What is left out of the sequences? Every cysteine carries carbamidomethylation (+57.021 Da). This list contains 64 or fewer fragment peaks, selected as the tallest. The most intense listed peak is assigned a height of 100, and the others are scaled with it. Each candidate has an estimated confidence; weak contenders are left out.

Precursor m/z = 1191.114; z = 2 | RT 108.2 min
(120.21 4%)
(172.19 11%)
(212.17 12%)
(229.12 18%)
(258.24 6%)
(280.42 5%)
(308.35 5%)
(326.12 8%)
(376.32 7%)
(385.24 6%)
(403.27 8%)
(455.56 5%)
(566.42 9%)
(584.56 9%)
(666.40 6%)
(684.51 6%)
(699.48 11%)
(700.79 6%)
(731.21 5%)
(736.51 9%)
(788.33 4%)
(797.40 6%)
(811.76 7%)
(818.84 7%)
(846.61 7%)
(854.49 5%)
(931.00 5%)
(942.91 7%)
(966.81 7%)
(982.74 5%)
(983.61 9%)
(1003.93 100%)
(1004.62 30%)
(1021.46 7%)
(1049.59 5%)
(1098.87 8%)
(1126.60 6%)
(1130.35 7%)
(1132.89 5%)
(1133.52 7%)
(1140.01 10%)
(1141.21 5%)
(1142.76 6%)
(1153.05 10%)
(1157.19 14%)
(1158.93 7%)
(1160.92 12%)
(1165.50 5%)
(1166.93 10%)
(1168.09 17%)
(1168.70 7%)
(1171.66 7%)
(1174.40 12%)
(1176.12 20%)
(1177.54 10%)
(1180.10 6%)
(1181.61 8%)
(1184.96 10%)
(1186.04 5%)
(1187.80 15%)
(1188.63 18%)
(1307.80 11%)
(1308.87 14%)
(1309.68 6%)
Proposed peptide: NGGFPPLYIDPIDFVGLYQQK
Est. probability: 99%
Competing matches: none
Formula: C114H165N25O31
Calculated mass: 2380.2103 Da
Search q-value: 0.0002
Protein: Protein-export protein SecB (secB, A0A1S1P824)
Protein's organism: Methylorubrum extorquens
Precursor neutral mass: 2380.213 Da
Residues the ladder does not order: N1-G2, P5-Y8, I9-D10, I12-D13, F14-V15, G16-L17, Q19-K21
Identified fragments:
403.27  y3
566.42  y4
736.51  y6
982.74  y8
1307.80  y11
1003.93  y17(2+)
172.19  b2
229.12  b3
376.32  b4
846.61  b8
1171.66  b11
258.24  y2-17
385.24  y3-18
212.17  b3-17
666.40  b7-17
120.21  imm(F)

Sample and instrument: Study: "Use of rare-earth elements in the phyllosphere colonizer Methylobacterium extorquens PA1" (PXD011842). The sample under study is from Methylorubrum extorquens PA1. Conditions of this sample: strain: PA1; material: bacterial cells; setting: in planta (Arabidopsis thaliana phyllosphere). Protein cleavage by trypsin. Instrument used: Orbitrap Fusion. Fragmentation used: HCD. Fragment masses are of low resolution, good to about 0.5 m/z.